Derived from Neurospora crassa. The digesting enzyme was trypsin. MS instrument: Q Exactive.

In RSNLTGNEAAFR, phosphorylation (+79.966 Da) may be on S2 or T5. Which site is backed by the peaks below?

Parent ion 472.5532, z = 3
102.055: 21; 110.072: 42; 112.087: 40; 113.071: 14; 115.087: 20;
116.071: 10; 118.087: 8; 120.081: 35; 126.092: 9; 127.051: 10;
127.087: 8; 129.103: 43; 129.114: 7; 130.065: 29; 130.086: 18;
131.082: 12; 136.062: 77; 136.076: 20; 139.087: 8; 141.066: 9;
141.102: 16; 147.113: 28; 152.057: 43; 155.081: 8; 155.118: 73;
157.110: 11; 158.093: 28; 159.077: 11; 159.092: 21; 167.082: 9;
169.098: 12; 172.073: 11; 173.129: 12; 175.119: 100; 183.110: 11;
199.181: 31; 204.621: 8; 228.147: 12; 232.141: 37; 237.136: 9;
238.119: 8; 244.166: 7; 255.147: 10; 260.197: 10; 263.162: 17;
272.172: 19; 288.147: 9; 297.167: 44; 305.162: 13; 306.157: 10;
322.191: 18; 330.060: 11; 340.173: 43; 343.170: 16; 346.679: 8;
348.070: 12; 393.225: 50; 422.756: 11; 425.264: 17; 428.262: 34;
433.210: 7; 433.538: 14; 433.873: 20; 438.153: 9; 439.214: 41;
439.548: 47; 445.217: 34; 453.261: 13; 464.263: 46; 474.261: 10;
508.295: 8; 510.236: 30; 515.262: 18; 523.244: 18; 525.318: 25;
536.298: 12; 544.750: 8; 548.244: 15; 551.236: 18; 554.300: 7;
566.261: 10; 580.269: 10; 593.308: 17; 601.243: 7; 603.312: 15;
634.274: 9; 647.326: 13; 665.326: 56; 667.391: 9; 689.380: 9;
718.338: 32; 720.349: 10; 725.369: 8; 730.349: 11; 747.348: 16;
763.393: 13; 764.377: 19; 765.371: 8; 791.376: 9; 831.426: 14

So it is S2: RS[+79.9663]NLTGNEAAFR. y8^2+ at 433.210, b3 at 438.153 and b4 at 551.236 can be matched with the modification on S2, but not with it on T5.

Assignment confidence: firm
Ions assigned: {"175.12": "y1", "393.23": "y3", "464.26": "y4", "340.17": "b3-H3PO4", "112.09": "imm(R-NH3)", "120.08": "imm(F)", "158.09": "y1-NH3", "102.06": "imm(E)", "764.38": "y7", "523.24": "a4", "322.19": "y2", "551.24": "b4", "593.31": "y5", "747.35": "y7-NH3", "305.16": "y2-NH3", "453.26": "b4-H3PO4", "157.11": "y1-H2O", "438.15": "b3", "288.15": "y5-H2O^2+", "634.27": "b5-H2O", "725.37": "b7-H3PO4", "554.30": "b5-H3PO4", "433.21": "y8^2+", "129.11": "a1"}